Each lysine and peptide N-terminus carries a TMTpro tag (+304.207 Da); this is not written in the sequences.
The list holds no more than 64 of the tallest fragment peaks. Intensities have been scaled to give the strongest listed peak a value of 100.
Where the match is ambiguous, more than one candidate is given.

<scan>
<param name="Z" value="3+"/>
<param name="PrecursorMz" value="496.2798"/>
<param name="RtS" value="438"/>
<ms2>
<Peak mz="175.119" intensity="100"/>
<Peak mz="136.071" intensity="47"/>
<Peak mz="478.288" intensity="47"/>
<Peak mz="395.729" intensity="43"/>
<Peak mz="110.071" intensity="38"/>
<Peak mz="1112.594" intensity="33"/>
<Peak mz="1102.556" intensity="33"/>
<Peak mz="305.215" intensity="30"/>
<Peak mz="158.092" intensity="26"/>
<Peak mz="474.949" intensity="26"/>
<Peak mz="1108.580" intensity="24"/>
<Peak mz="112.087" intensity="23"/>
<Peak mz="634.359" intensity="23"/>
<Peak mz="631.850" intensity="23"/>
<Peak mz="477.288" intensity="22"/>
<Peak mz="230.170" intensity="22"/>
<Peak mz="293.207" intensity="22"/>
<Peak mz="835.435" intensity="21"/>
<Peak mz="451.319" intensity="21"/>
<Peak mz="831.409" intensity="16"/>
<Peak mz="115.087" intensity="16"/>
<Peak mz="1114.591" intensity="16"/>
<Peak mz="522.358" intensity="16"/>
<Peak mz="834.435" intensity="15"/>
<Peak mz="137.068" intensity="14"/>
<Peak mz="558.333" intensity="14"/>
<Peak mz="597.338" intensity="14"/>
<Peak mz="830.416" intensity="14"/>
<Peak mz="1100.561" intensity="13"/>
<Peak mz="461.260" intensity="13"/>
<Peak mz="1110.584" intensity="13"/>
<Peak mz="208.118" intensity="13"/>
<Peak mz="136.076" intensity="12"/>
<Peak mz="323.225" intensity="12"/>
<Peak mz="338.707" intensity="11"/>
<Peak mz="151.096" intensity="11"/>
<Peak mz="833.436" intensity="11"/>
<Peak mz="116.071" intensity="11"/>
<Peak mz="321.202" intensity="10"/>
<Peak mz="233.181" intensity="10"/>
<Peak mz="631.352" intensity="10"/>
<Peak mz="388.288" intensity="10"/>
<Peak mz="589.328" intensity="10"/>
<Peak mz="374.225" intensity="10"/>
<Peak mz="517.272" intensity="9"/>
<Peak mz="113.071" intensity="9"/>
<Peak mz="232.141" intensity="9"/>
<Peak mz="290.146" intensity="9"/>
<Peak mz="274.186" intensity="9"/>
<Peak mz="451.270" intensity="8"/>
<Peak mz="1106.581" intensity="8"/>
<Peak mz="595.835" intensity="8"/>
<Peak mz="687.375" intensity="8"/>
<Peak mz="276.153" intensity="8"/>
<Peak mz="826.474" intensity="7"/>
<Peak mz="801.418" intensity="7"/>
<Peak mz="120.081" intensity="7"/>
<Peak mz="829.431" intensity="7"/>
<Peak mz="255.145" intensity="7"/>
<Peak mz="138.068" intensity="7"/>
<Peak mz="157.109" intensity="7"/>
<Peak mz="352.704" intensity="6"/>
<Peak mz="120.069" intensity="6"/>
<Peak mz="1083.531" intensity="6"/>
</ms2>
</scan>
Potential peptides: {"RNENM[Oxidation]AK": "90%"}
Modifications: oxidation on M5; Chemical formula: C49[13C]14H109N15[15N]4O19S; Monoisotopic mass: 1485.8219 Da; Share of listed intensity explained: 14%; Bonds covered: 3 of 6; Protein match: Signal recognition particle subunit SRP68 (SRP68, Q9UHB9); Position in protein: 394-400; Protein's organism: Homo sapiens; Precursor neutral mass: 1485.818 Da
Assignments: 451.319 is y(1) | 522.358 is y(2) | 352.704 is b(3) 2+ | 558.333 is b(2)-NH3 | 687.375 is b(3)-NH3 | 801.418 is b(4)-NH3 | 474.949 is parent-CH4SO 3+ | 112.087 is immonium R-NH3 | 305.215 is cleaved tag

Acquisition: Material from Homo sapiens was analysed. Experimental condition: strain: LNCaP; material: nuclear lysate. The protease used was trypsin. Data were collected with HCD fragmentation on Orbitrap Exploris 480.